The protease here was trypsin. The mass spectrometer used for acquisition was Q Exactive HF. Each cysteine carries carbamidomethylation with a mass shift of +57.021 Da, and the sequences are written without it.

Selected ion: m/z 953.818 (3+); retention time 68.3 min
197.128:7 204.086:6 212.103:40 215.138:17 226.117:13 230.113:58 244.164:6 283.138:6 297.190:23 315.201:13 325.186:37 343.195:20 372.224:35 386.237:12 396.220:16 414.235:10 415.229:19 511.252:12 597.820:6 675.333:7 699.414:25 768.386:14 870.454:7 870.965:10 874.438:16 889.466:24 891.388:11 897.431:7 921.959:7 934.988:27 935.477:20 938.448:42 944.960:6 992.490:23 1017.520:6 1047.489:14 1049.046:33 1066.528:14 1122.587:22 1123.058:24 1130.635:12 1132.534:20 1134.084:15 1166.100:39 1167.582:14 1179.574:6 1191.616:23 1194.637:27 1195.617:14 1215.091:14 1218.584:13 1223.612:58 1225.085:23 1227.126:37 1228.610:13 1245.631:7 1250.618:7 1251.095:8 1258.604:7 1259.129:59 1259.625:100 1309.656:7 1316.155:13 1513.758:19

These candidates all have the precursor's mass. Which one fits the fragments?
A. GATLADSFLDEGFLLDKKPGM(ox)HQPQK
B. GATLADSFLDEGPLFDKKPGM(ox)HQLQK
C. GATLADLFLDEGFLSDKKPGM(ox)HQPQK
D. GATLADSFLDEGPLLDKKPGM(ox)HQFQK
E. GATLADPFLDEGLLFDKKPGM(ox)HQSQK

GATLADSFLDEGFLLDKKPGM(ox)HQPQK, choice A. Matched ions (b and y): 17 for A, 11 for B, 14 for C, 11 for D and 6 for E.

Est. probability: 98%
Peaks accounted for: 197.128 = int(TL-H2O) | 212.103 = b3-H2O | 215.138 = int(TL) | 226.117 = int(QP) | 230.113 = b3 | 315.201 = a4 | 325.186 = b4-H2O | 343.195 = b4 | 372.224 = y3 | 386.237 = a5 | 396.220 = b5-H2O | 414.235 = b5 | 511.252 = b6-H2O | 597.820 = y10^2+ | 870.454 = y15^2+ | 934.988 = y16^2+ | 938.448 = y8 | 992.490 = y17^2+ | 1049.046 = y18^2+ | 1066.528 = y9 | 1122.587 = y19^2+ | 1130.635 = y10-CH4SO | 1134.084 = y20-CH4SO^2+ | 1166.100 = y20^2+ | 1194.637 = y10 | 1215.091 = y21-NH3^2+ | 1223.612 = y21^2+ | 1227.126 = y22-CH4SO^2+ | 1250.618 = y22-NH3^2+ | 1259.129 = y22^2+ | 1259.625 = y22^2+ iso1 | 1309.656 = y11